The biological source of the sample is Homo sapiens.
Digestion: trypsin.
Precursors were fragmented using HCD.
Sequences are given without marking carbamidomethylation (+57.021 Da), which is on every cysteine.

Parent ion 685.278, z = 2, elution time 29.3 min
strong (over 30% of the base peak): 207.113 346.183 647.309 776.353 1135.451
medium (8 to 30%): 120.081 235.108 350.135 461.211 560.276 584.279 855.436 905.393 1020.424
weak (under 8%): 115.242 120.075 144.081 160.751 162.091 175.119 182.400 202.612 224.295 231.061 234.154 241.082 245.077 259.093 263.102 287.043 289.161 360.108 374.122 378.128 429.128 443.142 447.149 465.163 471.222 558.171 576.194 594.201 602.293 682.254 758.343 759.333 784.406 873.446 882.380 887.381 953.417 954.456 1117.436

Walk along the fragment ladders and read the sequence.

With m/z 685.278 and charge 2+, the precursor has a neutral mass of 1368.541 Da.

y series, C-terminal end first, starting from the mass of water plus a proton (19.018):
y1 175.119: +156.101 = R
y2 289.161: +114.042 = N
y3 346.183: +57.022 = G
y4 461.211: +115.028 = D
y5 560.276: +99.065 = V
y6 647.309: +87.033 = S
y7 776.353: +129.044 = E
y8 905.393: +129.040 = E
y9 1020.424: +115.031 = D
y10 1135.451: +115.027 = D
Intact peptide (MH+) less the final y ion: 234.10 = possibly A + Y, or F + S, or H + P

Beginning at a proton (1.007), read the b ions from the N-terminus:
b2 235.108: +234.101 = possibly A + Y, or F + S, or H + P
b3 350.135: +115.027 = D
b4 465.163: +115.028 = D
b5 594.201: +129.038 = E

Reading, N- to C-terminus: <gap 234.101>DDEESVDGNR (unresolved stretches are given as masses).

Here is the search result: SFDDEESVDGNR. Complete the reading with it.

SF accounts for the 234.101 gap (calc. 234.100).
Its calculated mass is 1368.543 Da, and the precursor gives 1368.541.

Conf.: 99%
Assigned peaks:
| m/z | ion |
|---|---|
| 175.119 | y1 |
| 289.161 | y2 |
| 346.183 | y3 |
| 461.211 | y4 |
| 560.276 | y5 |
| 647.309 | y6 |
| 776.353 | y7 |
| 905.393 | y8 |
| 1020.424 | y9 |
| 1135.451 | y10 |
| 235.108 | b2 |
| 350.135 | b3 |
| 465.163 | b4 |
| 594.201 | b5 |
| 758.343 | y7-H2O |
| 759.333 | y7-NH3 |
| 887.381 | y8-H2O |
| 1117.436 | y10-H2O |
| 447.149 | b4-H2O |
| 576.194 | b5-H2O |
| 207.113 | a2 |
| 231.061 | int(DD) |
| 241.082 | int(EE-H2O) |
| 245.077 | int(DE) |
| 259.093 | int(EE) |
| 263.102 | int(FD) |
| 374.122 | int(DEE) |
| 378.128 | int(FDD) |
| 120.081 | imm F |